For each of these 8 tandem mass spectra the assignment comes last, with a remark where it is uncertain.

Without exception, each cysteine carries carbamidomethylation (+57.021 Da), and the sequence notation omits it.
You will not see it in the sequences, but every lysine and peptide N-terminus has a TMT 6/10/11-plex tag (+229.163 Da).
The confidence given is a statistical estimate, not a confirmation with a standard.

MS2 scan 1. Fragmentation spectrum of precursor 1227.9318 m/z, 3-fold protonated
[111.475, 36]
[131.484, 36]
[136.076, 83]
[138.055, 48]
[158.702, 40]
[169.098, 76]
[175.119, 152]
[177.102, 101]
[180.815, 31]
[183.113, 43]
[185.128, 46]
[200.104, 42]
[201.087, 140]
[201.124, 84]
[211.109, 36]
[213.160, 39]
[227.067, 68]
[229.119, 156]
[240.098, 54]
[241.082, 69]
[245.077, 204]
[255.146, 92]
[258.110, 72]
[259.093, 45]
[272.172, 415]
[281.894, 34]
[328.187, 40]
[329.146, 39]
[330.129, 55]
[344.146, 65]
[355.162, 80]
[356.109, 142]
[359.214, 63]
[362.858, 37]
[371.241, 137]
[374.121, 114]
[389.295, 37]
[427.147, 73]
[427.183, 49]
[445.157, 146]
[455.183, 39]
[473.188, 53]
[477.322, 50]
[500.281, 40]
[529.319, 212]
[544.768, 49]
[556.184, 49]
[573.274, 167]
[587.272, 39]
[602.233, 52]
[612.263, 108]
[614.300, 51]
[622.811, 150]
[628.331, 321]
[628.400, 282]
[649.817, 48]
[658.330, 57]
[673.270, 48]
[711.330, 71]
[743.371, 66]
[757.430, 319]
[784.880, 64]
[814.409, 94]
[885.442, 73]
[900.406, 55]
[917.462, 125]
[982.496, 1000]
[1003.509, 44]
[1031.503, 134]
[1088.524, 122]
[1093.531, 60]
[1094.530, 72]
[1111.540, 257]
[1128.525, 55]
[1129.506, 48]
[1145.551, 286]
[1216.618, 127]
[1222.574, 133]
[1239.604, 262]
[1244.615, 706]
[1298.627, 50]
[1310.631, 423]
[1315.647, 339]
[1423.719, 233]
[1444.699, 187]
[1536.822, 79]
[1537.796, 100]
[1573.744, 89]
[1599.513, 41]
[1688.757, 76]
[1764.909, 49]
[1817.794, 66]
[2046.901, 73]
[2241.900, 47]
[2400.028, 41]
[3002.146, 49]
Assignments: 169.098: internal PA | 175.119: y1 | 185.128: internal LA | 200.104: internal AQ | 201.087: internal AE | 201.124: internal VE-CO | 211.109: internal VE-H2O | 213.160: internal IV | 227.067: internal ED-H2O | 229.119: internal VE | 240.098: internal QE-H2O | 241.082: internal EE-H2O | 245.077: internal ED | 255.146: y2-NH3 | 258.110: internal QE | 259.093: internal EE | 272.172: y2 | 328.187: internal VEV | 329.146: internal AQE | 330.129: internal AEE | 344.146: internal DEV | 355.162: internal QEP | 356.109: internal EED-H2O | 359.214: b1 | 371.241: y3 | 374.121: internal EED | 445.157: internal AEED | 473.188: internal EDEV | 500.281: y4 | 529.319: b3 | 612.263: internal PAADQE | 628.331: y5 | 743.371: y6 | 757.430: b5 | 814.409: y7 | 885.442: y8 | 917.462: b6 | 982.496: y9 | 1003.509: a7 | 1031.503: b7 | 1088.524: b8 | 1093.531: y10-H2O | 1094.530: y10-NH3 | 1111.540: y10 | 1128.525: b9-NH3 | 1145.551: b9 | 1216.618: a10 | 1222.574: y11-NH3 | 1239.604: y11 | 1244.615: b10 | 1298.627: b11-NH3 | 1310.631: y12 | 1315.647: b11 | 1423.719: y13 | 1444.699: b12 | 1536.822: y14 | 1573.744: b13 | 1688.757: b14 | 1764.909: y16 | 1817.794: b15
ID: EGIVECNGGVAEEDEVEVILAQEPAADQEVPR via the M+1 peak, probability 99%
Share of listed intensity explained: 79%; Taxon: Homo sapiens; Order taken from the database: G2-I3, V4-E5, E17-V18

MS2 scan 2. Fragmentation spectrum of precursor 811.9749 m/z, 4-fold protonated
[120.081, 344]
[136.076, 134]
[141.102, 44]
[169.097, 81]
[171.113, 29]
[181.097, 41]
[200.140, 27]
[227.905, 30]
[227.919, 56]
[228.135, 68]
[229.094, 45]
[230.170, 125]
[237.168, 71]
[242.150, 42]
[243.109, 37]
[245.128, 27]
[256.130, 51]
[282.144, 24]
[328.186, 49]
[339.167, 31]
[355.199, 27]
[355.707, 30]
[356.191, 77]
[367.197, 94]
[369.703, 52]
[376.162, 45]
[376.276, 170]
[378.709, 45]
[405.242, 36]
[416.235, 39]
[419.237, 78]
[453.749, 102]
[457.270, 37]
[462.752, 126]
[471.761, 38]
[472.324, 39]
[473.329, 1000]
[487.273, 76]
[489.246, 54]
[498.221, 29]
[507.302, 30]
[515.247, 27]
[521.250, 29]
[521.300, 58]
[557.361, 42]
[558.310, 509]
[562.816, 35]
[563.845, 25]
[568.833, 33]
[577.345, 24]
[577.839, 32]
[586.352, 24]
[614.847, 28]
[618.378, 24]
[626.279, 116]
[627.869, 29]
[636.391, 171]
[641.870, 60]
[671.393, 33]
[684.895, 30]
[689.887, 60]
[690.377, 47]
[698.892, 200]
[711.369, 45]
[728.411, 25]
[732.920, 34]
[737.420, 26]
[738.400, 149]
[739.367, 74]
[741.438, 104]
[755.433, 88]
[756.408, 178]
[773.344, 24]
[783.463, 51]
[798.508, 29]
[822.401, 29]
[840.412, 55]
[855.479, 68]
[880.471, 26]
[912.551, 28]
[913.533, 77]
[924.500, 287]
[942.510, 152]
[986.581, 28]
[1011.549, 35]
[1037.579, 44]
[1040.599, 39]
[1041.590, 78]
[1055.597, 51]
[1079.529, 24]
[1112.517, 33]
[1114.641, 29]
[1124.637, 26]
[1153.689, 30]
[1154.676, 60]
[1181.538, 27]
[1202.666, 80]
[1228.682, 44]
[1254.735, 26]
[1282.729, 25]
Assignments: 120.081: F immonium | 230.170: tag ion | 376.276: y1 | 671.393: y23++++ | 1041.590: b8 | 1154.676: b9
ID: CLGGTLIPLAFFGFLANILLFFPGGK via the M+3 peak, probability 40%; or PLPPDPPRLECVAFSHQNLKLK via the M+1 peak, probability 10%
The fragments do not clearly separate these candidates.

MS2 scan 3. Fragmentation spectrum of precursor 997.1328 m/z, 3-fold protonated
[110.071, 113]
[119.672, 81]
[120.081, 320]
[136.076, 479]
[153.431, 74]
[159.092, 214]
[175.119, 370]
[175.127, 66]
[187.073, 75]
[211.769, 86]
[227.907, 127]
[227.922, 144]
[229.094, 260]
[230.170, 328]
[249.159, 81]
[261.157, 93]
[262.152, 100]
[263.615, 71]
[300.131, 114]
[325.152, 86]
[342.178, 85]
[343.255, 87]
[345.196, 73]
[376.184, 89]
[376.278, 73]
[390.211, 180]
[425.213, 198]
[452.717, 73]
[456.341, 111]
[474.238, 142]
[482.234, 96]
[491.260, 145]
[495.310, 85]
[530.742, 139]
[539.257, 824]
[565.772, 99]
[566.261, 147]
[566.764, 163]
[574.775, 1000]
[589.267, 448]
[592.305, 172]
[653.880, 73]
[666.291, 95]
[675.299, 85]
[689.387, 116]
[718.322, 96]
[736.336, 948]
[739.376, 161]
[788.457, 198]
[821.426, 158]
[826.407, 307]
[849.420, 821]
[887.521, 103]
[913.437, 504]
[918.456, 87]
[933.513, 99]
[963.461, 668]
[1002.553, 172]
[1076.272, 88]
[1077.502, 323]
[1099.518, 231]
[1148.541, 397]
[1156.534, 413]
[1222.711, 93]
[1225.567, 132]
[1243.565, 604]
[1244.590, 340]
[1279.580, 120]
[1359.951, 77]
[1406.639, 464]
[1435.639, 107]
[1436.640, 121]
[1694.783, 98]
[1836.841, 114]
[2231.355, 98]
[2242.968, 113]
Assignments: 120.081: F immonium | 136.076: Y immonium | 159.092: W immonium | 175.119: y1 | 229.094: internal NN | 230.170: tag ion | 262.152: y2 | 300.131: internal NNA | 342.178: internal LNN | 390.211: y4 | 474.238: b2 | 491.260: y5 | 589.267: b3 | 592.305: y6 | 718.322: b4-H2O | 736.336: b4 | 739.376: y7 | 821.426: a5 | 826.407: y8 | 849.420: b5 | 913.437: y9 | 963.461: b6 | 1077.502: b7 | 1099.518: y10 | 1148.541: b8 | 1156.534: y11 | 1225.567: y12-H2O | 1243.565: y12 | 1406.639: y13
ID: EDDFLNNAM[Oxidation]SSLYSGWSSFTTGASR via the M+1 peak, probability 90%
Share of listed intensity explained: 59%; Taxon: Homo sapiens; Order taken from the database: E1-D2, M9-L12, G22-A23

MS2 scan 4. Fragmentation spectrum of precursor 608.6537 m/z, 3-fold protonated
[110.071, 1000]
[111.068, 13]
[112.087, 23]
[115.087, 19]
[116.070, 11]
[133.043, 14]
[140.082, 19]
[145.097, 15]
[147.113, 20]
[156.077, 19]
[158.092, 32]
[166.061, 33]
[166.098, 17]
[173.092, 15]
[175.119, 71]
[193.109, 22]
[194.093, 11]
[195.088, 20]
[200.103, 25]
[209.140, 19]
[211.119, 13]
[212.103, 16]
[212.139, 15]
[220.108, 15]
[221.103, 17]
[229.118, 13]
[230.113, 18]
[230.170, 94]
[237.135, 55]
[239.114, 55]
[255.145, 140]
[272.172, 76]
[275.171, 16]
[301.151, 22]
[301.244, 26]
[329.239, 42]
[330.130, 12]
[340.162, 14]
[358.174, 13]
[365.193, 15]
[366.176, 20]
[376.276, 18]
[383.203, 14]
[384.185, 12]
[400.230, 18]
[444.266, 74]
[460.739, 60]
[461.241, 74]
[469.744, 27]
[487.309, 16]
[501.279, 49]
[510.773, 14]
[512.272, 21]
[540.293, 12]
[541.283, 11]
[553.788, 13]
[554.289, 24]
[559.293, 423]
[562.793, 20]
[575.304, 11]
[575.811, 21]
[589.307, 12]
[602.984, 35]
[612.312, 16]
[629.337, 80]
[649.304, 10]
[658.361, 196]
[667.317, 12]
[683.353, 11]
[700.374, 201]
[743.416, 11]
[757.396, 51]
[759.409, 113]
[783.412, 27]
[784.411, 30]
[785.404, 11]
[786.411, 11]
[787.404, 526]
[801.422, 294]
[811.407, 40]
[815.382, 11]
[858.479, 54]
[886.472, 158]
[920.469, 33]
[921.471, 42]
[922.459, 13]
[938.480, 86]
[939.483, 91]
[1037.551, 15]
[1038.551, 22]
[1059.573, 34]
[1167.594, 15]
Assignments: 110.071: H immonium | 112.087: R-NH3 immonium | 145.097: internal TA-CO | 158.092: y1-NH3 | 173.092: internal TA | 175.119: y1 | 200.103: internal AQ | 209.140: internal VH-CO | 211.119: internal HT-CO | 212.103: internal QT-H2O | 221.103: internal HT-H2O | 229.118: internal VE | 230.113: internal QT | 230.170: tag ion | 237.135: internal VH | 239.114: internal HT | 255.145: y2-NH3 | 272.172: y2 | 301.151: internal TAQ | 301.244: a1 | 329.239: b1 | 330.130: internal DDV | 340.162: internal QTQ-H2O | 358.174: internal QTQ | 366.176: internal EVH | 383.203: y3-NH3 | 400.230: y3 | 444.266: b2 | 460.739: y8-H2O++ | 469.744: y8++ | 501.279: y4 | 512.272: b7++ | 541.283: b3-H2O | 553.788: b8-H2O++ | 559.293: b3 | 562.793: b8++ | 589.307: b9-H2O++ | 612.312: y5-NH3 | 629.337: y5 | 658.361: b4 | 683.353: y6-NH3 | 700.374: y6 | 759.409: a5 | 783.412: y7-H2O | 787.404: b5 | 801.422: y7 | 858.479: a6 | 886.472: b6 | 920.469: y8-H2O | 938.480: y8 | 939.483: y8 M+1 | 1037.551: y9
ID: VDDVEVHTAQTQPR, probability 99%
Share of listed intensity explained: 84%; Peptide ends: one end was not made by the enzyme; Order taken from the database: none

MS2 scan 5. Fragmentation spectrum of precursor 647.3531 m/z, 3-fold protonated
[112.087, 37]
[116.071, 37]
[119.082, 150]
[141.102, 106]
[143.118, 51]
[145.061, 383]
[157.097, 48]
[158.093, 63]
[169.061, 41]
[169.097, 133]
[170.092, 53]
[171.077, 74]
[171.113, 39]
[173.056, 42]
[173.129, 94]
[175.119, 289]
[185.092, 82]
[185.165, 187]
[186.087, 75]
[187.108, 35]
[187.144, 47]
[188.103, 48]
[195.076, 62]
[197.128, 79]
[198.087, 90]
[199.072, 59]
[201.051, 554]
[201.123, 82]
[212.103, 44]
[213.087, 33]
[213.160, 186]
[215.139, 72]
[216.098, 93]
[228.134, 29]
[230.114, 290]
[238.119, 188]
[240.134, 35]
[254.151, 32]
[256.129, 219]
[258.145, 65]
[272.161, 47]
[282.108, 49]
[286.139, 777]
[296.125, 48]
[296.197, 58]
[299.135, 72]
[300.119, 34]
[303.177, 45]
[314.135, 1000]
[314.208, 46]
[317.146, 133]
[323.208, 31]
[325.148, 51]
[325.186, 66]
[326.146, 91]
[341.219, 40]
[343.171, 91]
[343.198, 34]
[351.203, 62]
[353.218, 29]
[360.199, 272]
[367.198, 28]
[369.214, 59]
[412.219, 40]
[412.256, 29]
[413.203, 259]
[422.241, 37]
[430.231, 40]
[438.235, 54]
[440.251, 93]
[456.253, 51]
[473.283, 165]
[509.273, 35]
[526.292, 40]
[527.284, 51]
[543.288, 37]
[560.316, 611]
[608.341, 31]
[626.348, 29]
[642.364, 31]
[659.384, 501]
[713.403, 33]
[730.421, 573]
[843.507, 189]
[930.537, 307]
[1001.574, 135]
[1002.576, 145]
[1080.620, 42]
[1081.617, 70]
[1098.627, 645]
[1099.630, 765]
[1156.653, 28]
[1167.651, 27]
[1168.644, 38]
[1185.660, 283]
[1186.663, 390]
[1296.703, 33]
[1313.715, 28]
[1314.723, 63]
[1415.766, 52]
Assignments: 112.087: R-NH3 immonium | 158.093: y1-NH3 | 175.119: y1 | 659.384: y6 | 730.421: y7 | 930.537: y9 | 1001.574: y10 | 1002.576: y10 M+1
ID: MYDSVLALSAALQATR via the M+1 peak, probability 25%

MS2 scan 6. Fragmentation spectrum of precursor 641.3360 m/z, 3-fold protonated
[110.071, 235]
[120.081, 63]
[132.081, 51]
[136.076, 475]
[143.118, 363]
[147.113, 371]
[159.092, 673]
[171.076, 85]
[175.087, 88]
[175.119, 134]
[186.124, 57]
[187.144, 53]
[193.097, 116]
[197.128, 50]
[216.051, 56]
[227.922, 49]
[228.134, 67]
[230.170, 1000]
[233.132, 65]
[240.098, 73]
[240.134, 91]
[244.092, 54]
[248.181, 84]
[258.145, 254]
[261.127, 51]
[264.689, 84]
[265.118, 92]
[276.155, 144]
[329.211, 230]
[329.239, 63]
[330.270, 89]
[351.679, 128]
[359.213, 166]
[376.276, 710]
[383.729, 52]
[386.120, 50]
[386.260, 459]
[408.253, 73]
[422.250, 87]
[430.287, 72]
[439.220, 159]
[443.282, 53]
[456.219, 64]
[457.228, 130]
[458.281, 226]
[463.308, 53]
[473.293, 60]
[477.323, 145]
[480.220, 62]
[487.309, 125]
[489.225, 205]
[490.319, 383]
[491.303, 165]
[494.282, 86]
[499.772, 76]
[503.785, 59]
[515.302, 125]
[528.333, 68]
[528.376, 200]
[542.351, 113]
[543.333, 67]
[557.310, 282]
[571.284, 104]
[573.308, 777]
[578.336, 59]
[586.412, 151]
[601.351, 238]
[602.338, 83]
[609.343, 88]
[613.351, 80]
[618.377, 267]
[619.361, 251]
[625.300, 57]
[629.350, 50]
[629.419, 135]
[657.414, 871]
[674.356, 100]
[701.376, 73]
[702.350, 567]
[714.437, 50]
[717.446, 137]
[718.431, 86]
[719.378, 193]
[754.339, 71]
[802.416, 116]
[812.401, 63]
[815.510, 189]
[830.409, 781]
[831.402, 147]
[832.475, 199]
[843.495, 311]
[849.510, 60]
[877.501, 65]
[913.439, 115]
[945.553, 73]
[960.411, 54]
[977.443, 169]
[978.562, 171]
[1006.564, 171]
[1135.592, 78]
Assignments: 230.170: tag ion | 359.213: b1 | 376.276: y1 | 430.287: a2 | 458.281: b2 | 473.293: y2-NH3 | 490.319: y2 | 573.308: b3 | 601.351: y3-NH3 | 618.377: y3 | 674.356: a4 | 702.350: b4 | 717.446: y4 | 802.416: a5 | 812.401: b5-H2O | 830.409: b5 | 832.475: y5 | 945.553: y6 | 960.411: b6-NH3 | 977.443: b6
ID: EVDEQM[Oxidation]LN[Deamidated]VQNK, probability 50%; or EVDEQM[Oxidation]LNVQ[Deamidated]NK, probability 35%; or EVDEQM[Oxidation]LNVQN[Deamidated]K, probability 15%
Positional isomers that this scan does not fully resolve.

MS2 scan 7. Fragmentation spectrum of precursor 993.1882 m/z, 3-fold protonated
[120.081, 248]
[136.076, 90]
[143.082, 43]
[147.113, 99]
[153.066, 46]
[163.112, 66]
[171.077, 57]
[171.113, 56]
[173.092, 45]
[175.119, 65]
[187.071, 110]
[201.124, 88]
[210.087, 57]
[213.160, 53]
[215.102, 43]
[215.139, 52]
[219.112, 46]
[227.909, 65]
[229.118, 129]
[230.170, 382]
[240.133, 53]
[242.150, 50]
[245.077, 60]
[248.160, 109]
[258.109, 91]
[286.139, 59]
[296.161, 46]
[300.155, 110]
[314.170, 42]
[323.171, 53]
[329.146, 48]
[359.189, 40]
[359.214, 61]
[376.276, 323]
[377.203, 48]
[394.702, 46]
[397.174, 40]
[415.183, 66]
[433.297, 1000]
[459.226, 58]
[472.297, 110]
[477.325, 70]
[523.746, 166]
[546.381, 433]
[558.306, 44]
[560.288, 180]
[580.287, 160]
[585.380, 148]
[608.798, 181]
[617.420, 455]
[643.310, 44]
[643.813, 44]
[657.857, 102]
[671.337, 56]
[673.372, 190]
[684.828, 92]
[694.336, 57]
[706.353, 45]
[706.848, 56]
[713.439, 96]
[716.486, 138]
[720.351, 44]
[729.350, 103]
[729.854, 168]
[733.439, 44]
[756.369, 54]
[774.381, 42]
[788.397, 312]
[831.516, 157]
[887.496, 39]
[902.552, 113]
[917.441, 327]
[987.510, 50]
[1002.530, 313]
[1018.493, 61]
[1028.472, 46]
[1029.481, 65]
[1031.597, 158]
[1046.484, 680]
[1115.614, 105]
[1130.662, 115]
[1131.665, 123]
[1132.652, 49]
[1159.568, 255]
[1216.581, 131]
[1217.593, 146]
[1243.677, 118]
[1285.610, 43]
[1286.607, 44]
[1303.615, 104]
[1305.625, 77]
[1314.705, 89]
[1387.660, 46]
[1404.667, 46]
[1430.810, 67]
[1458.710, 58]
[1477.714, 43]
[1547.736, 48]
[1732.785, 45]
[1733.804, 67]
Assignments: 143.082: internal AA | 171.113: internal LG | 173.092: internal TA | 187.071: internal GE | 201.124: internal DL-CO | 213.160: internal IV | 215.102: internal DV | 229.118: internal DL | 230.170: tag ion | 242.150: internal AIG | 245.077: internal DE | 258.109: internal AGE | 286.139: internal ADV | 300.155: internal ELG | 329.146: internal AAGE | 359.189: internal LGST | 376.276: y1 | 415.183: internal VEAD | 433.297: y2 | 546.381: y3 | 560.288: b3 | 617.420: y4 | 673.372: b4 | 716.486: y5 | 788.397: b5 | 831.516: y6 | 902.552: y7 | 917.441: b6 | 1018.493: a7 | 1028.472: b7-H2O | 1029.481: b7-H2O M+1 | 1031.597: y8 | 1046.484: b7 | 1130.662: y9 | 1131.665: y9 M+1 | 1159.568: b8 | 1216.581: b9 | 1217.593: b9 M+1 | 1285.610: b10-H2O | 1286.607: b10-H2O M+1 | 1303.615: b10 | 1404.667: b11
ID: SQDLDEELGSTAAGEIVEADVAIGK via the M+2 peak, probability 99%
Share of listed intensity explained: 61%; Taxon: Homo sapiens; Order taken from the database: S1-D3, A12-I16

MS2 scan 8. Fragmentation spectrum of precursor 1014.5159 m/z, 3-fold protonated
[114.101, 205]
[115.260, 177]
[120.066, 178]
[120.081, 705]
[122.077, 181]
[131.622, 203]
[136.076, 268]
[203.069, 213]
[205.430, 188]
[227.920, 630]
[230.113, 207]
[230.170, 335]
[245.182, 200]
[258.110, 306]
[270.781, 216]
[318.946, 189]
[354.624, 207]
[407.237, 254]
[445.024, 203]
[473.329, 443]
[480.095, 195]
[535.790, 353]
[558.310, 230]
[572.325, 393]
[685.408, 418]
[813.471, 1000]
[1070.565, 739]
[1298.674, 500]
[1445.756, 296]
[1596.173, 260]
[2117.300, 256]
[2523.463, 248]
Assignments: 120.066: y1 | 120.081: F immonium | 136.076: Y immonium | 230.113: y2-H2O | 230.170: tag ion | 258.110: internal QE | 572.325: b3 | 685.408: b4 | 813.471: b5 | 1070.565: b7 | 1298.674: b9 | 1445.756: b10
ID: LDNLQQEIDFLTALYQAELSQMQT, probability 90%
Share of listed intensity explained: 51%; Taxon: Homo sapiens; Peptide ends: one end was not made by the enzyme; Order taken from the database: L1-N3, Q6-E7, I8-D9, L11-Q23

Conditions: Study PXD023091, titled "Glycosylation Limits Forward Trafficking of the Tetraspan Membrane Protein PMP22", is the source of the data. Species sampled: Homo sapiens. The study asks how N-glycosylation and ER quality control factors limit plasma membrane trafficking of PMP22 and its Charcot-Marie-Tooth disease variants. Myc-tagged wild type, glycosylation-deficient N41Q and unstable L16P PMP22 were expressed in HEK293 cells and co-immunoprecipitated with anti-myc beads; interacting proteins were quantified by TMT 6-plex against mock (untagged) controls. HEK293 cells transfected with myc-PMP22 variants; anti-myc co-IP from CHAPS lysates, chloroform/methanol precipitation, trypsin digestion, TMT 6-plex labelling; MudPIT LC-MS/MS on Q Exactive HF or Exploris 480, DDA HCD. Experimental condition: strain: HEK293; material: cell lysate; treatment: anti-myc co-immunoprecipitation (PMP22 bait); extract: anti-myc immunoprecipitate; method: TMT 6-plex, MudPIT LC-MS/MS. Protease: trypsin. Fragment ions were generated by HCD.